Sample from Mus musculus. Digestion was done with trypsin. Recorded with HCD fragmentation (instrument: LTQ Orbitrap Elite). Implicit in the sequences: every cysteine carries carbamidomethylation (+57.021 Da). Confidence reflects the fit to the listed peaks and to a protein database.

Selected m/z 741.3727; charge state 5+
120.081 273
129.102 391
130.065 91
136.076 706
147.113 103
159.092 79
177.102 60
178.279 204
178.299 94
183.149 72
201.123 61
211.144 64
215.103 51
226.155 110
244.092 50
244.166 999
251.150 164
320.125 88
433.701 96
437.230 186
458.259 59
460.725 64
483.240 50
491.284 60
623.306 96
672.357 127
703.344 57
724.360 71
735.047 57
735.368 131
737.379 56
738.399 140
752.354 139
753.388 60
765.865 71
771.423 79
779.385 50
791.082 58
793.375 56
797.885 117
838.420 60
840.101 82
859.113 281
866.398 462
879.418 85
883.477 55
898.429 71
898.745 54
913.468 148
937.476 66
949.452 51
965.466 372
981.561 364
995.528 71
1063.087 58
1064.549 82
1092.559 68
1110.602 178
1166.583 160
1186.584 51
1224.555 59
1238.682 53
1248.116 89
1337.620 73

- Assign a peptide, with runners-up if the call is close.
  1. IHWWENVYGFDMSCIKDVAIKEPLVDVVDPK | almost certain

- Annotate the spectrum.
  * 120.08 = imm(F)
* 129.10 = y1-18
* 136.08 = imm(Y)
* 147.11 = y1
* 159.09 = imm(W)
* 183.15 = internal-PL-28
* 211.14 = internal-PL
* 215.10 = internal-DV
* 226.16 = y2-18
* 244.09 = internal-EN
* 244.17 = y2
* 251.15 = b2
* 320.13 = internal-GFD
* 433.70 = b6(2+)
* 437.23 = b3
* 458.26 = y4
* 483.24 = b7(2+)
* 491.28 = y9(2+)
* 623.31 = b4
* 672.36 = y6
* 724.36 = a5
* 752.35 = b5
* 771.42 = y7
* 791.08 = y21(3+)
* 840.10 = y22(3+)
* 859.11 = y23(3+)
* 866.40 = b6
* 913.47 = y24(3+)
* 965.47 = b7
* 981.56 = y9
* 1063.09 = y19(2+)
* 1110.60 = y10
* 1224.56 = b20-17(2+)
* 1238.68 = y11